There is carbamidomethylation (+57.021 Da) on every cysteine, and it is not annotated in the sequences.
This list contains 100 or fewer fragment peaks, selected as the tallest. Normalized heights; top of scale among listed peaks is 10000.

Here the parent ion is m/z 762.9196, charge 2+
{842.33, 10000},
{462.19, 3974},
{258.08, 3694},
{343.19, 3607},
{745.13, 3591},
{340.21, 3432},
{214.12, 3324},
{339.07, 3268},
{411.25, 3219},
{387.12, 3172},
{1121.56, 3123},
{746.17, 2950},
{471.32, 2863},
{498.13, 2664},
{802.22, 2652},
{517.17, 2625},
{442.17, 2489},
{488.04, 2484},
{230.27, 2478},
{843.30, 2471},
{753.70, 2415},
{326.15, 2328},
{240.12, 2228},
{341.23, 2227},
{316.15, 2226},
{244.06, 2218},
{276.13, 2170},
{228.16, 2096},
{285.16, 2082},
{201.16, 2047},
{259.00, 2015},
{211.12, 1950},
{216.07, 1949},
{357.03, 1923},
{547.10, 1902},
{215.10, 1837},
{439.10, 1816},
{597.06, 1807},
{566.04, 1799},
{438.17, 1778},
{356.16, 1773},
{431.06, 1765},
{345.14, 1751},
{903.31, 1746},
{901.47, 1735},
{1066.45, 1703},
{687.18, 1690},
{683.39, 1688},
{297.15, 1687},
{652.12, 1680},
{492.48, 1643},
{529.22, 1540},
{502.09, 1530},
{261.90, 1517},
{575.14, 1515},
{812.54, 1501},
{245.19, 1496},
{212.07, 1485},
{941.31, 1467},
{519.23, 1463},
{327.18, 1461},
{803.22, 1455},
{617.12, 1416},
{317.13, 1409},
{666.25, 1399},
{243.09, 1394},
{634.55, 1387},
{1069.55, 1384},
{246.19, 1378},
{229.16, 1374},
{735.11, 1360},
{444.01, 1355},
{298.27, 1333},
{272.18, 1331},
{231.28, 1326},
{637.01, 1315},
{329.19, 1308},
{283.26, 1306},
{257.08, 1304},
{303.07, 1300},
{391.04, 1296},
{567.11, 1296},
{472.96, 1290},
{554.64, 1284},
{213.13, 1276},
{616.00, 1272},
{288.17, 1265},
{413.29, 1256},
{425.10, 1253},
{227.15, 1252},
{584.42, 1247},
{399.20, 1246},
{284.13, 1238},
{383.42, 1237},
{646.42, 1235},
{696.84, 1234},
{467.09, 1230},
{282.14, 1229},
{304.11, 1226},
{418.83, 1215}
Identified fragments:
mz,ion
842.33,y_8
745.13,y_7
214.12,a_2
339.07,b_3-H2O
517.17,y_5
843.30,y_8 13C
357.03,b_3
439.10,b_4-NH3
438.17,b_4-H2O
345.14,y_3
683.39,b_6
941.31,y_9
666.25,b_6-NH3
1069.55,y_10
329.19,a_3
Ranking:
1. QIDVQVPEVGDVVK (0.98)
Elemental formula: C67H113N17O23 | Source protein: Small ribosomal subunit protein bS1 homolog (ypfD, P38494) | Residues: 7-20 | Taxon: Bacillus subtilis | Measured neutral mass: 1523.825 Da | Order not fixed by the main ion series: Q1-D3, E8-V9, G10-D11, V12-K14

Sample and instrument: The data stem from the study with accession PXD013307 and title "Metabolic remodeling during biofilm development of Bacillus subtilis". The biological source of the sample is Bacillus subtilis subsp. subtilis NCIB 3610 = ATCC 6051 = DSM 10. Sample conditions: strain: NCIB 3610; material: pellicle biofilm cells; time: 32 h. Protein cleavage by trypsin. Dissociation method: HCD. MS2 resolution: low (0.5 m/z tolerance).